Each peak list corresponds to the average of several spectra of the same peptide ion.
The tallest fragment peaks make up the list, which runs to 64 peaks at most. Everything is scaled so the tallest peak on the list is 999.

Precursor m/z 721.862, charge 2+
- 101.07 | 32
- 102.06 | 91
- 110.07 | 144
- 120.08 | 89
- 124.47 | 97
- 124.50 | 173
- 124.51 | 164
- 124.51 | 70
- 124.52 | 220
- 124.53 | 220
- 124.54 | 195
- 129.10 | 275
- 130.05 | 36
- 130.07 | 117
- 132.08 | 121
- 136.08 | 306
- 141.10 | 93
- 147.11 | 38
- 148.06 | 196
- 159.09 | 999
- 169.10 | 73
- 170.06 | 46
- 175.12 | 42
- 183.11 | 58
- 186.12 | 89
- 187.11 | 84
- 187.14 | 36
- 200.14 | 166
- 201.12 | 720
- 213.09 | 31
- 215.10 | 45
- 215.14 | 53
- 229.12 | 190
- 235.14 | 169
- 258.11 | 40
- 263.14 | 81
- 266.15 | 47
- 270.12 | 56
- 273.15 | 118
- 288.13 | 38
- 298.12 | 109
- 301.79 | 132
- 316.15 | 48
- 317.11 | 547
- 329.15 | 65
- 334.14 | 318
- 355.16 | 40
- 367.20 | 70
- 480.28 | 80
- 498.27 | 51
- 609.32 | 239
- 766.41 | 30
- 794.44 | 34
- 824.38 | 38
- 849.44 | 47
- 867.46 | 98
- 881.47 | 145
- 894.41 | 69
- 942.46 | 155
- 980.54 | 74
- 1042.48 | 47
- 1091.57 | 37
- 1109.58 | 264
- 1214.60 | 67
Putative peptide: DISGKPPATIEWE (confidence 0.99)
Modified residues: none; Theoretical neutral mass: 1441.7089 Da; Explained intensity: 46%; From protein: GMP synthase [glutamine-hydrolyzing] (guaA, P04079); Protein positions: 513-525; Protein's organism: Escherichia coli; Residues whose order the peaks leave open: D1-I2, G4-K5, P6-A8
Peak assignments: 102.06: immonium E, 130.05: y1-H2O, 148.06: y1, 159.09: immonium W, 201.12: a2, 229.12: b2, 266.15: internal PPA, 273.15: internal SGK, 316.15: b3, 334.14: y2, 355.16: b4-H2O, 367.20: internal PPAT, 480.28: internal PPATI, 609.32: internal PPATIE, 766.41: b8, 849.44: b9-H2O, 867.46: b9, 942.46: y8, 980.54: b10, 1091.57: b11-H2O, 1109.58: b11, 1214.60: y11

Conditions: In terms of species, the sample is from Escherichia coli. Method used for fragmentation: HCD.